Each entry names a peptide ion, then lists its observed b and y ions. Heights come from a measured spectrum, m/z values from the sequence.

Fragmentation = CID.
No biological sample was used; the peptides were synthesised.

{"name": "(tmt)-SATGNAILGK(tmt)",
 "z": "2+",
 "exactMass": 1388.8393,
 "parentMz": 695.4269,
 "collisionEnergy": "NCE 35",
 "peaks": [[317.2022, 22, "b1"], [376.2757, 18, "y1"], [388.2393, 27, "b2"], [433.2972, 81, "y2"], [489.2870, 18, "b3"], [501.8109, 2, "y8²⁺"], [546.3085, 100, "b4"], [659.4653, 42, "y4"], [660.3514, 45, "b5"], [730.5024, 30, "y5"], [731.3885, 68, "b6"], [844.4726, 99, "b7"], [901.5668, 39, "y7"], [957.5566, 58, "b8"], [1002.6145, 32, "y8"], [1014.5781, 14, "b9"], [1073.6516, 22, "y9"]]}

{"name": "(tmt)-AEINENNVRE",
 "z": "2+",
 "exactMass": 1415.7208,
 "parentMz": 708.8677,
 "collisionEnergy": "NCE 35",
 "peaks": [[301.2073, 30, "b1"], [304.1616, 7, "y2"], [403.2299, 15, "y3"], [430.2499, 93, "b2"], [517.2729, 15, "y4"], [543.3340, 56, "b3"], [631.3158, 100, "y5"], [635.3411, 100, "b9²⁺"], [657.3769, 56, "b4"], [760.3584, 19, "y6"], [786.4195, 93, "b5"], [874.4013, 48, "y7"], [900.4624, 33, "b6"], [987.4854, 81, "y8"], [1014.5054, 48, "b7"], [1113.5737, 33, "b8"], [1116.5280, 48, "y9"]]}

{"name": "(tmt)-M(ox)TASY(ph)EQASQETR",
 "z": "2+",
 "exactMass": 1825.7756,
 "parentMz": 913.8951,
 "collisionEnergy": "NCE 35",
 "peaks": [[276.1666, 50, "y2"], [377.2056, 33, "b1"], [405.2092, 25, "y3"], [478.2533, 30, "b2"], [533.2678, 34, "y4"], [549.2904, 37, "b3"], [620.2998, 95, "y5"], [636.3224, 14, "b4"], [639.7535, 2, "y10²⁺"], [675.2721, 2, "y11²⁺"], [691.3369, 71, "y6"], [725.7960, 2, "y12²⁺"], [819.3955, 100, "y7"], [879.3521, 10, "b5"], [948.4381, 31, "y8"], [1008.3947, 44, "b6"], [1136.4532, 43, "b7"], [1191.4678, 32, "y9"], [1207.4904, 54, "b8"], [1278.4998, 95, "y10"], [1294.5225, 4, "b9"], [1349.5369, 85, "y11"], [1422.5809, 12, "b10"], [1450.5846, 80, "y12"], [1551.6235, 48, "b11"], [1652.6713, 6, "b12"]]}

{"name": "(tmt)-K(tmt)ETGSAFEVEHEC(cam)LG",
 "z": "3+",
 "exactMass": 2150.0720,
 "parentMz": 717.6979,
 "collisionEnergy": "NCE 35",
 "peaks": [[349.1540, 1, "y3"], [358.7390, 1, "b2²⁺"], [481.2896, 1, "b5²⁺"], [516.8081, 3, "b6²⁺"], [590.3423, 3, "b7²⁺"], [595.7610, 3, "y10²⁺"], [615.2555, 3, "y5"], [654.8636, 100, "b8²⁺"], [704.3978, 4, "b9²⁺"], [768.9191, 25, "b10²⁺"], [837.4486, 6, "b11²⁺"], [901.9699, 11, "b12²⁺"]]}

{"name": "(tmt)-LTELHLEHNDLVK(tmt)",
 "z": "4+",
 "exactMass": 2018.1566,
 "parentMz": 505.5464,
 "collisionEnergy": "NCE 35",
 "peaks": [[238.1757, 1, "y2²⁺"], [376.2757, 27, "y1"], [412.2474, 2, "b5²⁺"], [439.5768, 6, "b9³⁺"], [445.2524, 2, "y9³⁺"], [475.3441, 26, "y2"], [477.7821, 100, "y6²⁺"], [482.9471, 10, "y10³⁺"], [515.6138, 20, "b11³⁺"], [533.3107, 8, "b7²⁺"], [542.3034, 1, "y7²⁺"], [548.6367, 5, "b12³⁺"], [573.3445, 8, "b3"], [588.4282, 8, "y3"], [598.8455, 2, "y8²⁺"], [601.8402, 6, "b8²⁺"], [658.8616, 2, "b9²⁺"], [667.3749, 1, "y9²⁺"], [686.4286, 2, "b4"], [703.4551, 1, "y4"], [716.3751, 20, "b10²⁺"], [772.9172, 15, "b11²⁺"]]}

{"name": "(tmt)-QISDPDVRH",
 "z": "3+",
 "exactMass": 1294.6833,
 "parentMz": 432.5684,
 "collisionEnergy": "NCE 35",
 "peaks": [[156.0768, 4, "y1"], [206.1268, 4, "y3²⁺"], [312.1779, 100, "y2"], [358.2288, 9, "b1"], [369.6801, 4, "y6²⁺"], [411.2463, 12, "y3"], [413.1961, 13, "y7²⁺"], [471.3128, 8, "b2"], [526.2732, 8, "y4"], [558.3448, 4, "b3"], [570.8141, 11, "b8²⁺"], [623.3260, 14, "y5"], [673.3718, 49, "b4"], [738.3529, 2, "y6"], [885.4515, 2, "b6"]]}

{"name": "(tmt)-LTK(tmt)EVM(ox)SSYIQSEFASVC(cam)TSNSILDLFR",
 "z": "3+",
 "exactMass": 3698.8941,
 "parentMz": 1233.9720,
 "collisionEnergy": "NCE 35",
 "peaks": [[435.2714, 14, "y3"], [444.3019, 1, "b2"], [465.8049, 3, "b4²⁺"], [515.3391, 2, "b5²⁺"], [550.2984, 12, "y4"], [632.3728, 3, "b7²⁺"], [663.3824, 16, "y5"], [675.8888, 4, "b8²⁺"], [712.8638, 3, "y12²⁺"], [757.4205, 20, "b9²⁺"], [776.4665, 8, "y6"], [791.8983, 1, "y14²⁺"], [801.5599, 2, "b3"], [813.9625, 34, "b10²⁺"], [863.4985, 14, "y7"], [865.4326, 3, "y15²⁺"], [877.9918, 23, "b11²⁺"], [921.5078, 17, "b12²⁺"], [929.9538, 3, "y16²⁺"], [930.6024, 5, "b4"], [973.4698, 1, "y17²⁺"], [977.5414, 28, "y8"], [986.0291, 32, "b13²⁺"], [1029.6709, 10, "b5"], [1037.4991, 3, "y18²⁺"], [1059.5634, 70, "b14²⁺"], [1064.5735, 35, "y9"], [1094.0411, 8, "y19²⁺"], [1095.0819, 49, "b15²⁺"], [1138.5979, 53, "b16²⁺"], [1165.6212, 32, "y10"], [1175.5729, 3, "y20²⁺"], [1176.7063, 8, "b6"], [1188.1321, 23, "b17²⁺"], [1219.0889, 3, "y21²⁺"], [1262.6049, 1, "y22²⁺"], [1263.7383, 3, "b7"], [1268.1473, 21, "b18²⁺"], [1318.6713, 14, "b19²⁺"], [1325.6519, 100, "y11"], [1350.7703, 4, "b8"], [1362.1873, 10, "b20²⁺"], [1385.6567, 1, "y24²⁺"], [1419.2087, 12, "b21²⁺"], [1424.7202, 29, "y12"], [1450.1781, 3, "y25²⁺"], [1462.7247, 14, "b22²⁺"], [1511.7522, 77, "y13"], [1513.8336, 32, "b9"], [1519.2667, 18, "b23²⁺"], [1575.8088, 26, "b24²⁺"], [1582.7894, 37, "y14"], [1626.9177, 15, "b10"], [1628.8070, 5, "y26²⁺"], [1633.3223, 38, "b25²⁺"], [1679.3308, 1, "y27²⁺"], [1689.8643, 15, "b26²⁺"], [1729.8578, 25, "y15"], [1754.9763, 11, "b11"], [1763.3986, 8, "b27²⁺"], [1842.0083, 4, "b12"], [1858.9004, 7, "y16"], [1945.9324, 11, "y17"], [1971.0509, 3, "b13"]]}

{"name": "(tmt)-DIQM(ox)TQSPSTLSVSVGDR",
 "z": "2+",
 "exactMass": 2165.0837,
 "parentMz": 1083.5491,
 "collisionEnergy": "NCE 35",
 "peaks": [[345.1971, 41, "b1"], [347.1674, 3, "y3"], [446.2358, 14, "y4"], [458.2812, 27, "b2"], [510.7697, 2, "y10²⁺"], [533.2678, 35, "y5"], [559.2960, 3, "y11²⁺"], [586.3398, 44, "b3"], [632.3362, 14, "y6"], [719.3682, 40, "y7"], [733.3752, 13, "b4"], [832.4523, 16, "y8"], [834.4229, 17, "b5"], [854.9122, 6, "y16²⁺"], [911.4542, 5, "y17²⁺"], [933.5000, 19, "y9"], [962.4814, 38, "b6"], [1020.5320, 19, "y10"], [1049.5134, 25, "b7"], [1117.5848, 100, "y11"], [1204.6168, 62, "y12"], [1233.5983, 14, "b9"], [1332.6754, 25, "y13"], [1334.6460, 8, "b10"], [1433.7230, 30, "y14"], [1447.7300, 19, "b11"], [1534.7621, 17, "b12"], [1580.7584, 14, "y15"], [1633.8304, 17, "b13"], [1708.8170, 17, "y16"], [1720.8624, 6, "b14"], [1819.9309, 6, "b15"], [1821.9011, 14, "y17"], [1876.9524, 5, "b16"], [1991.9792, 44, "b17"]]}

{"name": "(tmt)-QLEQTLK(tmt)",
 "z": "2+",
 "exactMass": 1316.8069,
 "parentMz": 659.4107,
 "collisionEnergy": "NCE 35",
 "peaks": [[358.2288, 86, "b1"], [359.7367, 9, "y4²⁺"], [376.2757, 79, "y1"], [424.2580, 1, "y5²⁺"], [471.3128, 39, "b2"], [489.3598, 39, "y2"], [590.4075, 40, "y3"], [600.3555, 87, "b3"], [718.4661, 59, "y4"], [728.4140, 32, "b4"], [829.4617, 43, "b5"], [847.5087, 56, "y5"], [942.5458, 41, "b6"], [960.5927, 100, "y6"]]}

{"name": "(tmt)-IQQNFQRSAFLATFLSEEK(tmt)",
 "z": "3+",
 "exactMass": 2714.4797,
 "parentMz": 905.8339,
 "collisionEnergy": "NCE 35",
 "peaks": [[343.2543, 12, "b1"], [376.2757, 28, "y1"], [417.7422, 3, "y5²⁺"], [471.3128, 7, "b2"], [491.2764, 2, "y6²⁺"], [505.3183, 38, "y2"], [572.8249, 11, "b7²⁺"], [599.3714, 11, "b3"], [616.3409, 16, "b8²⁺"], [633.8608, 2, "y9²⁺"], [634.3609, 48, "y3"], [651.8594, 12, "b9²⁺"], [707.3950, 1, "y10²⁺"], [713.4144, 8, "b4"], [721.3929, 100, "y4"], [725.3936, 17, "b10²⁺"], [742.9136, 1, "y11²⁺"], [781.9357, 23, "b11²⁺"], [817.4542, 41, "b12²⁺"], [834.4770, 60, "y5"], [860.4828, 12, "b5"], [864.4801, 6, "y13²⁺"], [867.9781, 26, "b13²⁺"], [928.5094, 11, "y14²⁺"], [941.5123, 46, "b14²⁺"], [981.5454, 31, "y6"], [988.5413, 8, "b6"], [998.0543, 98, "b15²⁺"], [1002.0436, 7, "y15²⁺"], [1041.5703, 46, "b16²⁺"], [1059.0651, 8, "y16²⁺"], [1082.5931, 31, "y7"], [1106.0917, 45, "b17²⁺"], [1123.0944, 11, "y17²⁺"], [1144.6425, 3, "b7"], [1153.6302, 25, "y8"], [1170.6129, 52, "b18²⁺"], [1187.1237, 53, "y18²⁺"], [1231.6744, 2, "b8"], [1266.7142, 8, "y9"], [1302.7115, 4, "b9"], [1413.7827, 4, "y10"], [1449.7800, 4, "b10"], [1484.8198, 2, "y11"], [1562.8641, 5, "b11"], [1571.8518, 3, "y12"], [1633.9012, 6, "b12"], [1734.9489, 2, "b13"]]}

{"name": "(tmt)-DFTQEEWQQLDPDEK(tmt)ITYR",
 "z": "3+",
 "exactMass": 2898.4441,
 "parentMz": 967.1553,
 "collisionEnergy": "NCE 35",
 "peaks": [[345.1971, 2, "b1"], [439.2299, 1, "y3"], [455.2896, 4, "y5²⁺"], [492.2656, 1, "b2"], [519.8109, 15, "y6²⁺"], [552.3140, 1, "y4"], [593.3132, 2, "b3"], [625.8508, 100, "y8²⁺"], [683.3642, 2, "y9²⁺"], [721.3718, 3, "b4"], [803.9355, 1, "y11²⁺"], [850.4144, 6, "b5"], [909.5719, 1, "y5"], [979.4570, 10, "b6"], [1025.5258, 2, "y14²⁺"], [1038.6145, 3, "y6"], [1153.6415, 1, "y7"], [1165.5364, 5, "b7"], [1174.5759, 1, "b15²⁺"], [1204.6002, 2, "y17²⁺"], [1250.6942, 13, "y8"], [1278.1344, 4, "y18²⁺"], [1293.5948, 4, "b8"], [1363.1735, 3, "b18²⁺"], [1365.7212, 4, "y9"], [1421.6534, 2, "b9"], [1478.8052, 1, "y10"], [1534.7375, 2, "b10"], [1649.7645, 27, "b11"], [1861.8442, 2, "b13"]]}

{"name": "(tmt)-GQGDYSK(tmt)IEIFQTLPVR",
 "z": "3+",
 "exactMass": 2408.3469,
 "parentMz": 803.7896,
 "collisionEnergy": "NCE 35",
 "peaks": [[287.1917, 4, "b1"], [371.2401, 8, "y3"], [415.2502, 4, "b2"], [472.2717, 4, "b3"], [484.3242, 4, "y4"], [487.2951, 4, "y8²⁺"], [585.3719, 10, "y5"], [587.2986, 59, "b4"], [597.8296, 16, "b7²⁺"], [608.3585, 2, "y10²⁺"], [654.3716, 25, "b8²⁺"], [713.4304, 10, "y6"], [718.8929, 69, "b9²⁺"], [750.3620, 8, "b5"], [775.4349, 39, "b10²⁺"], [786.9874, 6, "y11²⁺"], [830.5034, 6, "y12²⁺"], [837.3940, 4, "b6"], [848.9692, 16, "b11²⁺"], [860.4988, 18, "y7"], [912.0350, 100, "y13²⁺"], [912.9985, 55, "b12²⁺"], [963.5223, 20, "b13²⁺"], [969.5485, 2, "y14²⁺"], [973.5829, 18, "y8"], [998.0593, 14, "y15²⁺"], [1020.0643, 33, "b14²⁺"], [1062.0885, 10, "y16²⁺"], [1068.5907, 6, "b15²⁺"], [1102.6255, 14, "y9"], [1118.1249, 35, "b16²⁺"], [1215.7096, 10, "y10"]]}

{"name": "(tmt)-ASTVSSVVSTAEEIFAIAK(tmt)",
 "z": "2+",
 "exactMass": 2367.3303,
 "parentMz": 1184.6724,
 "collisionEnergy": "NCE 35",
 "peaks": [[376.2757, 25, "y1"], [388.2393, 7, "b2"], [447.3128, 34, "y2"], [489.2870, 30, "b3"], [560.3969, 32, "y3"], [588.3555, 32, "b4"], [631.4340, 30, "y4"], [675.3875, 30, "b5"], [762.4195, 43, "b6"], [778.5024, 43, "y5"], [803.9663, 6, "y13²⁺"], [861.4879, 64, "b7"], [890.9984, 2, "y15²⁺"], [891.5865, 27, "y6"], [960.5563, 100, "b8"], [1020.6291, 26, "y7"], [1034.5724, 2, "y18²⁺"], [1047.5884, 31, "b9"], [1148.6360, 8, "b10"], [1149.6716, 28, "y8"], [1219.6731, 12, "b11"], [1220.7089, 41, "y9"], [1321.7565, 33, "y10"], [1348.7157, 22, "b12"], [1408.7885, 90, "y11"], [1477.7583, 36, "b13"], [1507.8569, 72, "y12"], [1590.8424, 32, "b14"], [1606.9253, 17, "y13"], [1693.9574, 18, "y14"], [1737.9108, 20, "b15"], [1780.9894, 32, "y15"], [1808.9479, 21, "b16"], [1880.0579, 9, "y16"], [1922.0320, 19, "b17"], [1981.1055, 4, "y17"], [1993.0691, 13, "b18"]]}

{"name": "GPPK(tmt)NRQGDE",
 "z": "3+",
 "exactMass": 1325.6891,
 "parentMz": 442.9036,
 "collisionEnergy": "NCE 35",
 "peaks": [[148.0604, 5, "y1"], [155.0815, 5, "b2"], [252.1343, 1, "b3"], [263.0874, 5, "y2"], [302.6379, 2, "y5²⁺"], [305.1997, 5, "b4²⁺"], [320.1089, 3, "y3"], [362.2212, 6, "b5²⁺"], [504.3010, 13, "b7²⁺"], [532.8118, 12, "b8²⁺"], [538.2883, 10, "y7²⁺"], [586.8147, 100, "y8²⁺"], [590.3253, 58, "b9²⁺"], [604.2686, 4, "y5"], [718.3115, 8, "y6"]]}